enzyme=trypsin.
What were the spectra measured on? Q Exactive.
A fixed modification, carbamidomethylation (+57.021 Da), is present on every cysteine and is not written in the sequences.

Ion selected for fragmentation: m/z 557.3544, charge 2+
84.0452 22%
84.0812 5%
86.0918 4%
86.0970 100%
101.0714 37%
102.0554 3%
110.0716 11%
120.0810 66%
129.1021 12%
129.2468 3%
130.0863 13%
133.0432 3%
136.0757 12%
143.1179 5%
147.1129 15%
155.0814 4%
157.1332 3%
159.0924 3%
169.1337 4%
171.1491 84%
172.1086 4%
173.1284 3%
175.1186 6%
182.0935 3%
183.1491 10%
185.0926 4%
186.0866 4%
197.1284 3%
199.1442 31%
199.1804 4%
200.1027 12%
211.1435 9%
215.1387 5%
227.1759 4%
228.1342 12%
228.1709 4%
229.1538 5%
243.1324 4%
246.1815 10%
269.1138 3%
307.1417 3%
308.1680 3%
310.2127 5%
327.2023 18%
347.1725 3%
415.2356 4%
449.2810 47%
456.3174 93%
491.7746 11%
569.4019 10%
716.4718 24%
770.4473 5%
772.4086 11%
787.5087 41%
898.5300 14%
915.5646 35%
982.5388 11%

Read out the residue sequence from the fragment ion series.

Precursor m/z 557.3544, charge 2+, neutral mass 1112.694 Da.

Stepping through the y ions from the C-terminus, beginning from water plus a proton (19.018):
y1 147.1129: +128.0951 = K
y(n) 456.3174: +309.2045 = a gap of unknown composition
y(n) 569.4019: +113.0845 = L/I
y(n) 716.4718: +147.0699 = F
y(n) 787.5087: +71.0369 = A
y(n) 915.5646: +128.0559 = Q
What remains between the final y ion and the whole peptide (MH+)? 198.14 = perhaps V + V

b series read N-terminus first; origin at a proton (1.007):
b2 199.1442: +198.1369 = perhaps V + V
b3 327.2023: +128.0581 = Q

The steps fix [198.1369]QAFL[309.2045]K, where a mass stands for residues that they leave open. Leu and Ile weigh the same, so both are written L.

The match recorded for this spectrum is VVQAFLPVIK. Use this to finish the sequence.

The gap of 198.1369 is VV, calculated 198.137.
The gap of 309.2045 is PVI, calculated 309.205.
Calculated mass 1112.696 Da; observed 1112.694 Da.

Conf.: fairly confident, 90%
Alternatives: VVQAFLPIVK (doubtful, 5%)
Labelled peaks for the leading candidate:
147.1129,y1
456.3174,y4
569.4019,y5
716.4718,y6
787.5087,y7
915.5646,y8
199.1442,b2
327.2023,b3
129.1021,y1-H2O
130.0863,y1-NH3
171.1491,a2
169.1337,int PV-CO
172.1086,int QA-CO
183.1491,int LP-CO
197.1284,int PV
200.1027,int QA
211.1435,int LP
228.1342,int VQ
310.2127,int LPV
347.1725,int QAF
84.0452,Q-NH3 immonium
84.0812,K-NH3 immonium
86.0970,L/I immonium
101.0714,Q immonium
120.0810,F immonium